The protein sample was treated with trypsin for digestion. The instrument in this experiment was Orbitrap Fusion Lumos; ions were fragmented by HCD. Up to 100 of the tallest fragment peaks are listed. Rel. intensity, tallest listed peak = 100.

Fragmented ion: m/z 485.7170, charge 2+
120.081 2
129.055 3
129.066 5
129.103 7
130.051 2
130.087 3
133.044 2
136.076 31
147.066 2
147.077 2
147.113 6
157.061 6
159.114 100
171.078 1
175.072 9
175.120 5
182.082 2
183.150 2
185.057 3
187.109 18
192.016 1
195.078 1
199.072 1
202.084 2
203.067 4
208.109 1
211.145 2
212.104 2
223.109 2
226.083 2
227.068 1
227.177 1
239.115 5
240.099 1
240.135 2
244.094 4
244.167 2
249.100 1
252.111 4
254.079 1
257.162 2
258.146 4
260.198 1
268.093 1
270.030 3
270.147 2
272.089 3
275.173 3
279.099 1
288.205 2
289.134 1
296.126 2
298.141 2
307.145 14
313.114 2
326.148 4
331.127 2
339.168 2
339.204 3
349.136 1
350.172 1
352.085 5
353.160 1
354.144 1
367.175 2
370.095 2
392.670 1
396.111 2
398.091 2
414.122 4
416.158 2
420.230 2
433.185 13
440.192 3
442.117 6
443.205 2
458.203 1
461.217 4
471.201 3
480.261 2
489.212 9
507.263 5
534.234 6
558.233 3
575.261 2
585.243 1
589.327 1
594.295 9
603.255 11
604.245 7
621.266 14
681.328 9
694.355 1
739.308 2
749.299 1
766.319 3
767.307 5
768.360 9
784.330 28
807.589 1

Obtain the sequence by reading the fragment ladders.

Neutral mass 969.419 Da (precursor m/z 485.7170, 2+).

The y series goes from the C-terminus, and its starting value is water plus a proton (19.018):
y1 182.082: +163.064 = Y
y2 296.126: +114.044 = N
y3 433.185: +137.059 = H
y4 534.234: +101.049 = T
y5 621.266: +87.032 = S
y6 784.330: +163.064 = Y
Gap from the last y ion to MH+: 186.10 = a gap that may be W, or S + V (this step gives no order)

b series, reading in from the N-terminus, initial value a proton (1.007):
b2 187.109: +186.102 = a gap that may be S + V (this step gives no order)
b3 350.172: +163.063 = Y

These steps get as far as [186.102 Da]YSTHNY, leaving the gaps open.

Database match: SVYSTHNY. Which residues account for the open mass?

SV weighs 186.100, for the gap of 186.102.
The peptide's calculated mass is 969.419 Da.

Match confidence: secure, 99%
Ion assignments: 136.076 immonium Y, 159.114 a2, 182.082 y1, 187.109 b2, 239.115 TH internal, 252.111 HN internal, 279.099 y2-NH3, 296.126 y2, 326.148 STH internal, 350.172 b3, 353.160 THN internal, 392.670 y6^2, 416.158 y3-NH3, 433.185 y3, 440.192 STHN internal, 489.212 YSTH internal, 534.234 y4, 603.255 y5-H2O, 604.245 y5-NH3, 621.266 y5, 766.319 y6-H2O, 767.307 y6-NH3, 784.330 y6